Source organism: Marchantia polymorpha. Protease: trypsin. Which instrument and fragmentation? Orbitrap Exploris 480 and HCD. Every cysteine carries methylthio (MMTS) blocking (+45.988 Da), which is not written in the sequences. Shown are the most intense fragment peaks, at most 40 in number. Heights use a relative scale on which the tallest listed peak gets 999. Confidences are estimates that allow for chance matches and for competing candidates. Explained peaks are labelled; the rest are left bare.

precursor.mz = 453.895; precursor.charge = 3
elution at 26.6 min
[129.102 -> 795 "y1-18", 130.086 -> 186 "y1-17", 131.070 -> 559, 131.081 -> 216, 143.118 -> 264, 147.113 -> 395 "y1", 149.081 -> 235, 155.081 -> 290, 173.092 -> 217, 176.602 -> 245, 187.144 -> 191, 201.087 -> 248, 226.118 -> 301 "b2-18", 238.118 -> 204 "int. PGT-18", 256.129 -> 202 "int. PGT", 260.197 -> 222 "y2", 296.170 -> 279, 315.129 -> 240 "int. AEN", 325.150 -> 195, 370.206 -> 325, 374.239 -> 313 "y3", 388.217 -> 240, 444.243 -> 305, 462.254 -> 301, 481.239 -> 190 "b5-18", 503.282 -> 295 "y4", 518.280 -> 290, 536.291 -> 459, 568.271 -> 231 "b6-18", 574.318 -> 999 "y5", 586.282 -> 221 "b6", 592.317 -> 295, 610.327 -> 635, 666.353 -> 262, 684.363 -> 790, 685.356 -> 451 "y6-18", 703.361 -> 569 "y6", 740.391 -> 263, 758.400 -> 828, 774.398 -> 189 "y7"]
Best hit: DKPGTSAEAENLK, near certain
Modifications: none
Chemical formula: C56H94N16O23
Monoisotopic mass: 1358.6678 Da
Share of listed intensity explained: 43%
Bond coverage: 7 of 12
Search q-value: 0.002